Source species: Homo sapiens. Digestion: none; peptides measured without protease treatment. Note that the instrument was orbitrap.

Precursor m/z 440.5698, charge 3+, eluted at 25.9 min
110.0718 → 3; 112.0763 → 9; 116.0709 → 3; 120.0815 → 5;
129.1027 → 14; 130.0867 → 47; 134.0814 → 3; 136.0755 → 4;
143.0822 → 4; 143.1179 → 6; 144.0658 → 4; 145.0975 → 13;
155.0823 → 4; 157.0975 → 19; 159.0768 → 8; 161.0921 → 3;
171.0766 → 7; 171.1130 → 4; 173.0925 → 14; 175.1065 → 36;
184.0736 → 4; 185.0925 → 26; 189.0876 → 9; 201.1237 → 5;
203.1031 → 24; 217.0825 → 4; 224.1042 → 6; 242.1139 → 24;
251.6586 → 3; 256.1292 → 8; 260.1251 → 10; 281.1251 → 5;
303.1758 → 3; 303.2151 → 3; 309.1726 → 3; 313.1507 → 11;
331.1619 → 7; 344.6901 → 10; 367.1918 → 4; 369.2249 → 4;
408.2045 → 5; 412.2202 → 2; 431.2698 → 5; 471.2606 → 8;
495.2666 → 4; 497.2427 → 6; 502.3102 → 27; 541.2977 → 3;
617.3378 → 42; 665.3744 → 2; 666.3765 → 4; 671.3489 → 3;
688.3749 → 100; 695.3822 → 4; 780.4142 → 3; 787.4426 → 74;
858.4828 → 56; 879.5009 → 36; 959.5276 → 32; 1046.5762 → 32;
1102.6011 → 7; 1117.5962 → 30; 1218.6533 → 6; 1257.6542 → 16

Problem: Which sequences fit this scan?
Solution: {"TTASTAVADAQKR": 0.99}

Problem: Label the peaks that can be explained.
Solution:
y6	688.37
y7	787.44
y8	858.48
y5	617.34
a2	175.11
y9	959.53
y11	1117.60
y4	502.31
b2-H2O	185.09
TAS-H2O internal	242.11
b2	203.10
TA internal	173.09
TA-CO internal	145.10
y6++	344.69
TAS internal	260.13
ST internal	189.09
AS internal	159.08
y9-H2O++	471.26
b3-H2O	256.13
ASTA internal	331.16
ST-H2O internal	171.08
y12	1218.65
AV-CO internal	143.12
y3	431.27
AV internal	171.11
TA-H2O internal	155.08
y4++	251.66
y6-NH3	671.35
ST-CO internal	161.09
y2	303.22
y5++	309.17

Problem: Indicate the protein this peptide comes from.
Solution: SAP30-binding protein (SAP30BP, Q9UHR5), residues 241 to 253.

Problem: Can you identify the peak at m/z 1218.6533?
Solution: At m/z 1218.6533: y12, corresponding to the last 12 residues (TASTAVADAQKR), charge 1+.

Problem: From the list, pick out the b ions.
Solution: b2.

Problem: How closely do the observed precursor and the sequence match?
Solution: theoretical_mz=440.5686; error=+2.6 ppm.